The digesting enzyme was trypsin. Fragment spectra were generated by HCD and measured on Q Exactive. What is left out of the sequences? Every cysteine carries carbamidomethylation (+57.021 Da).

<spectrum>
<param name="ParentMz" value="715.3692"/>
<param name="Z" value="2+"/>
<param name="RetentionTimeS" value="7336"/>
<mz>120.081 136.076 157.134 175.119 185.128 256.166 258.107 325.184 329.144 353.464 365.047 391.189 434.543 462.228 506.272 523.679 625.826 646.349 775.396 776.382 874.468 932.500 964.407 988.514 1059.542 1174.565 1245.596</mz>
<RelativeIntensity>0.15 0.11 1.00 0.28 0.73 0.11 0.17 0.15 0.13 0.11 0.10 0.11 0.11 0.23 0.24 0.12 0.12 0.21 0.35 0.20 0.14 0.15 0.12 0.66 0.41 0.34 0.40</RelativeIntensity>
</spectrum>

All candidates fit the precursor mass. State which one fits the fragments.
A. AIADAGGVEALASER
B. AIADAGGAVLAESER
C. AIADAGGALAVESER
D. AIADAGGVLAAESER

Answer: A
Matched ions (b and y): 12 for A, 9 for B, 9 for C and 10 for D.

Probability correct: 99%
Peak annotations:
a2	157.134
y1	175.119
b2	185.128
b3	256.166
internal-ADA	258.107
y3	391.189
y4	462.228
y6	646.349
y7	775.396
y8	874.468
y10	988.514
y11	1059.542
y12	1174.565
y13	1245.596